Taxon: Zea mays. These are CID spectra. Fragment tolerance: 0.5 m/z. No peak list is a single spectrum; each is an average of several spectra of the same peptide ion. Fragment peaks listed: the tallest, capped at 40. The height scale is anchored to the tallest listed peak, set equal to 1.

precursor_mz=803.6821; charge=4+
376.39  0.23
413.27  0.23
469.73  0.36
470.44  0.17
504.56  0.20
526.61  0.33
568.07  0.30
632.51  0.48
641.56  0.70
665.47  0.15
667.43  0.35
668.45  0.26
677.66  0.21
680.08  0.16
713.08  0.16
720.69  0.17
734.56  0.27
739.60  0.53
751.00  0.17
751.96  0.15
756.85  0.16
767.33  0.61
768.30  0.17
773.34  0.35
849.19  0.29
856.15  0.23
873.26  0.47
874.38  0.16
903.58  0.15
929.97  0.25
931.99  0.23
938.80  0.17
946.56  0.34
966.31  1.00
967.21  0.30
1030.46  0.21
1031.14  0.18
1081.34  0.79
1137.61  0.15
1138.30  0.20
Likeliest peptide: [+229.1629]-GAHGLC[+57.0215]ILTEWDEFK[+229.1629]TLDYQK[+229.1629] (prob. 99%)
Calculated monoisotopic mass: 3210.6992 Da
Order not fixed by the main ion series: G1-L5, D12-E13, L17-D18
Identified fragments: y1+ (376.39) | b6++ (413.27) | b7++ (469.73) | y2+ (504.56) | b8++ (526.61) | b10-H2O++ (632.51) | b10++ (641.56) | b5+ (665.47) | y3+ (667.43) | y7++ (677.66) | b11++ (734.56) | b15+++ (739.60) | y8++ (751.00) | b16+++ (773.34) | y10++ (873.26) | b19+++ (903.58) | b14++ (929.97) | y11++ (966.31) | y12++ (1030.46) | y13++ (1081.34) | y14++ (1137.61)